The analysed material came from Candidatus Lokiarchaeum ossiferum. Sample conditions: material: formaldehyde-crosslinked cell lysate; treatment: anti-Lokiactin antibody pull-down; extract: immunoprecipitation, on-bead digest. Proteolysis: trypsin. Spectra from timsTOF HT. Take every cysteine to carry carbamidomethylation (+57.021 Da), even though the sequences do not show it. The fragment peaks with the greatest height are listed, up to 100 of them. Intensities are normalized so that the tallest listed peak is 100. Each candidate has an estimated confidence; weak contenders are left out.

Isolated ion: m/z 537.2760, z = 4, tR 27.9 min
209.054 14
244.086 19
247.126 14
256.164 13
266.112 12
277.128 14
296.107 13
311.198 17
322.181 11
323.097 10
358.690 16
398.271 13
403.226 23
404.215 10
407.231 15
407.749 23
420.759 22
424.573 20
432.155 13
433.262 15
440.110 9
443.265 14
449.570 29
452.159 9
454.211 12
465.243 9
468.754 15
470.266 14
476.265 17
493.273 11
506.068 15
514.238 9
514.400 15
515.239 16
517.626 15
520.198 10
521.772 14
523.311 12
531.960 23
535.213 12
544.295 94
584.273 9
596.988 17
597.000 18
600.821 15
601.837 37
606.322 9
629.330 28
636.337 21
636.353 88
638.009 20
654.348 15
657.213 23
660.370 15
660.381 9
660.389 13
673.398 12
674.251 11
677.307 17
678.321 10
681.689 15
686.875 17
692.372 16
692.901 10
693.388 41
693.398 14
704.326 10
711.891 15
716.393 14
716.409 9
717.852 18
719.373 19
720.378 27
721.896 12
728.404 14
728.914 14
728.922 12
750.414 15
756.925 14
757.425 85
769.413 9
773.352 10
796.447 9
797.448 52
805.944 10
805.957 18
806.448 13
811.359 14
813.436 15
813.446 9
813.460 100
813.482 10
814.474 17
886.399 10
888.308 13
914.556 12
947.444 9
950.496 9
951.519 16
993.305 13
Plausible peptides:
* DQNYP(ox)GAIAIHHPNVAEKR (fairly high, 90%)
Mass error: +1.6 ppm
Share of listed intensity explained: 24%
Bond coverage: 9 of 18
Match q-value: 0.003
From protein: Protease 1 (P15636)
Measured neutral mass: 2145.075 Da
Stretches of unproven order: D1-N3, A9-I10, N14-R19
Labelled peaks: y6 716.409, y7 813.460, y7(2+) 407.231, y9(2+) 544.295, y11(2+) 636.353, y11(3+) 424.573, y12(2+) 692.901, y13(2+) 728.404, y14(2+) 756.925, y15(2+) 813.446, y16(3+) 596.988, y7-17 796.447, b6-17 674.251, internal-AIA 256.164, y12(2+) 13C 693.398